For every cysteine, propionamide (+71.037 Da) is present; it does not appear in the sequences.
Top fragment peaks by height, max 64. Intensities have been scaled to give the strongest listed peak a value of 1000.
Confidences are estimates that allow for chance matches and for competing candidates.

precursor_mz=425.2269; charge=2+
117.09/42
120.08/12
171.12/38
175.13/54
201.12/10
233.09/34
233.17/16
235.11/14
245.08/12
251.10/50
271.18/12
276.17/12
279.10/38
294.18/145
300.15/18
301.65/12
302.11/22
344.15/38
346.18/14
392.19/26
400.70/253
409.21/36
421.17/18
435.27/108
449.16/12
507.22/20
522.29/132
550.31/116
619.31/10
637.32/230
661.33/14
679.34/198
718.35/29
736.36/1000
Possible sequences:
* IGEDFIR - 98%
Mods: none
Calculated mass: 848.4392 Da
Error: +0.0 ppm
Explained intensity: 54%
Bond coverage: 4 of 6
Order not fixed by the main ion series: F5-R7
Fragment annotation: imm(F) (120.08); y2-NH3 (271.18); b3 (300.15); y3 (435.27); y4 (550.31); y5-H2O (661.33); y5 (679.34); y6-H2O (718.35); y6 (736.36)

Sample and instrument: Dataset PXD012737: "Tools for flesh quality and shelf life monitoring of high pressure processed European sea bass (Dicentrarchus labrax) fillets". Source organism: Dicentrarchus labrax. Recorded for this sample: run type: pooled QC. Digest: trypsin. MS/MS acquired on TripleTOF 5600.